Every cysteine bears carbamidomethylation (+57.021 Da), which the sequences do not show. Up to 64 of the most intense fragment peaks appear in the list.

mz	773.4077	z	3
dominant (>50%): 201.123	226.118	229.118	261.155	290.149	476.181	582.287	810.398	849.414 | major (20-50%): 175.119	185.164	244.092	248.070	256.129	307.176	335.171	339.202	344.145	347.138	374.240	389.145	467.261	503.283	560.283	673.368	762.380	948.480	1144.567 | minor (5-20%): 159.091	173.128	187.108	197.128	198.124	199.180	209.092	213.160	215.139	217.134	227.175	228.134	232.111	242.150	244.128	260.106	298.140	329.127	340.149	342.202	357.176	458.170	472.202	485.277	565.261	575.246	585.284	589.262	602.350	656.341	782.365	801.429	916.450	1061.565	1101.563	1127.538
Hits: {"K(+43.01)YPQLQDLDILVSCVEINK": 0.65, "(+43.01)-KYPQLQDLDILVSCVEINK": 0.25}
Positional isomers that this scan does not fully resolve.
Fragment ions, assuming the first: 244.13 (y2-NH3); 261.16 (y2); 307.18 (a2); 329.13 (int(VSC-H2O)); 335.17 (b2); 339.20 (int(PQL)); 342.20 (int(LDI)); 344.15 (int(DLD)); 347.14 (int(VSC)); 357.18 (int(LQD)); 374.24 (y3); 389.15 (int(CVE)); 467.26 (int(PQLQ)); 472.20 (int(QDLD)); 476.18 (int(SCVE)); 503.28 (y4); 560.28 (b4); 582.29 (int(PQLQD)); 602.35 (y5); 656.34 (b5-NH3); 673.37 (b5); 762.38 (y6); 801.43 (b6); 849.41 (y7); 916.45 (b7); 948.48 (y8); 1061.57 (y9); 1127.54 (b9-NH3); 1144.57 (b9)

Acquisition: For digestion, trypsin was used. The fragmentation method was HCD.